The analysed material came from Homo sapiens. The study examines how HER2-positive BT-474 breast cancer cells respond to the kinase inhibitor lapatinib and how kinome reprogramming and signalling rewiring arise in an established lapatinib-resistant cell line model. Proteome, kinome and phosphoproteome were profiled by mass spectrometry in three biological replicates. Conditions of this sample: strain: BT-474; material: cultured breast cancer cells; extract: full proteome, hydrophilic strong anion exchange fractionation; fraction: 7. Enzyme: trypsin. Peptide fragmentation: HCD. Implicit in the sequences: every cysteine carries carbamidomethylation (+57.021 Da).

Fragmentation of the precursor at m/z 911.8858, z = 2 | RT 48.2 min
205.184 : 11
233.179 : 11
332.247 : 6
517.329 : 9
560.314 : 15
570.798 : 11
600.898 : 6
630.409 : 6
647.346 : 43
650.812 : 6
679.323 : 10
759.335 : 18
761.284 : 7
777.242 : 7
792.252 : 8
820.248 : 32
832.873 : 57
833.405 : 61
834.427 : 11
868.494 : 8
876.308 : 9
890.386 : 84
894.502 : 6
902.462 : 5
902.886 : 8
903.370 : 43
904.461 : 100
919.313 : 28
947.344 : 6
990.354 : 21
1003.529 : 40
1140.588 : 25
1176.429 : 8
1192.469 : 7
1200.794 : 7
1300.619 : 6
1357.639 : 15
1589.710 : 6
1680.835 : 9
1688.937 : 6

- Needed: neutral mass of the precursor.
  1821.757 Da. Working: subtract the proton mass 1.00728 from the m/z, then multiply by 2.

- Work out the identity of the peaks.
  560.314,y5
647.346,y6 +S
904.461,y8 +AW
1003.529,y9 +V
1140.588,y10 +H
570.798,y10^2+
1300.619,y11 +C
650.812,y11^2+
1357.639,y12 +G
679.323,y12^2+
759.335,y13^2+ +C
832.873,y14^2+ +F
820.248,b6
919.313,b7 +V
990.354,b8 +A
1176.429,b9 +W
792.252,a6
902.886,parent-H2O^2+
903.370,parent-NH3^2+

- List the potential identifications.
  [Carbamyl]-DFCGCHVAWSGSQLR
Certainty: 99%

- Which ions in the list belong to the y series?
  y5, y6, y8, y9, y10, y11, y12, y13 and y14.